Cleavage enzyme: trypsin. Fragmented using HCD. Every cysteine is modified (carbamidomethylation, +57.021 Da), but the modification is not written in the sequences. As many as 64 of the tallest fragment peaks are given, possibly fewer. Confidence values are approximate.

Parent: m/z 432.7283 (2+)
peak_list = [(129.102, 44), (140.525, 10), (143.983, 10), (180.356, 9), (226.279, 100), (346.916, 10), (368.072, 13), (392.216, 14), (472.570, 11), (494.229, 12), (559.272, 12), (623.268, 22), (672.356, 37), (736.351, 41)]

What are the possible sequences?
KLEEM[Oxidation]AK - 99%

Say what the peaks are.
129.102 = y1-H2O+; 494.229 = y4+; 559.272 = y5-CH4SO+; 623.268 = y5+; 672.356 = y6-CH4SO+; 736.351 = y6+

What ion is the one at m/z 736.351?
The signal at m/z 736.351 corresponds to y6+, namely the last 6 residues (LEEMAK), charge 1+.